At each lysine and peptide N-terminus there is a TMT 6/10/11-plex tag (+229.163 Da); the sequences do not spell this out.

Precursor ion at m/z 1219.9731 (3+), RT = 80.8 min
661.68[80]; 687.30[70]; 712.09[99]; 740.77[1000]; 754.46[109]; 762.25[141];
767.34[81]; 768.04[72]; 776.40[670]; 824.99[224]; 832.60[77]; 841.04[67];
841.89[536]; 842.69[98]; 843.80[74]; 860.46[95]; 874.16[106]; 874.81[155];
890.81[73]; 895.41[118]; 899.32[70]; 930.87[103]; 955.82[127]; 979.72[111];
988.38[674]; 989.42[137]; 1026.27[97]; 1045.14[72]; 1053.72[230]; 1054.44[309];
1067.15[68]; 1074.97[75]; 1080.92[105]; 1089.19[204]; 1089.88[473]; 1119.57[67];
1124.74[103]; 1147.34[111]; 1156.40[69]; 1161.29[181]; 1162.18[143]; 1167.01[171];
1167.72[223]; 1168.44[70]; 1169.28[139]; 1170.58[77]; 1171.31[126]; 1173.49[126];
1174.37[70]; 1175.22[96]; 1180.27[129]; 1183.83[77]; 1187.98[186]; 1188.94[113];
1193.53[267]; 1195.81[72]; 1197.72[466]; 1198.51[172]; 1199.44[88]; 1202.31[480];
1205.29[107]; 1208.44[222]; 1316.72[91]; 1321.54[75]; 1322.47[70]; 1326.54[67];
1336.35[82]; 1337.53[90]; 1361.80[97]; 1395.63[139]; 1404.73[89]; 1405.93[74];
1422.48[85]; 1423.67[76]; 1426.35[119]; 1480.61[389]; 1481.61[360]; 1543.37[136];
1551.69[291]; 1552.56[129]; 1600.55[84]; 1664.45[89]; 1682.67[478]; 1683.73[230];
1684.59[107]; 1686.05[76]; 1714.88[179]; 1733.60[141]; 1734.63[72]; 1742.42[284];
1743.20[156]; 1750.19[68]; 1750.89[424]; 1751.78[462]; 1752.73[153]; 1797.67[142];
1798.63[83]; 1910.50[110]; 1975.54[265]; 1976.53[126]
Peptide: TELNYKNTEPVLDSDGSYFMYSKLR
ID confidence: secure, 99%
Could also be: -
Calculated monoisotopic mass: 3656.9005 Da
Share of listed intensity explained: 47%
Cleavages seen: 16 of 24
Neutral mass: 3656.897 Da
Order not shown by the fragments: E2-L3, Y5-N7, S14-D15, G16-Y18, Y21-K23
Peak assignments: 687.30 b4, 712.09 b8++ or y9++, 740.77 y10++, 776.40 b9++, 824.99 b10++, 841.89 y12++, 895.41 y5, 899.32 y13++, 930.87 b12++, 955.82 y14++, 988.38 b13++, 1026.27 y6, 1045.14 y16-H2O++, 1054.44 y16++, 1089.88 b15++, 1169.28 y18++, 1173.49 y7, 1174.37 y7 isotope, 1316.72 b19++, 1321.54 b7, 1322.47 b7 isotope, 1404.73 y20++ or b8-H2O, 1422.48 b8, 1480.61 y10, 1481.61 y10 isotope, 1543.37 y22++, 1551.69 b9, 1552.56 b9 isotope, 1664.45 y24++, 1682.67 y12, 1683.73 y12 isotope, 1686.05 b23++, 1742.42 b24++, 1797.67 y13, 1798.63 y13 isotope

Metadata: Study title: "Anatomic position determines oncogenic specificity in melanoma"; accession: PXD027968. organism=Homo sapiens. Proteins were digested with trypsin. Which instrument and fragmentation? Orbitrap Fusion Lumos and CID. Fragment masses are of low resolution, good to about 0.5 m/z.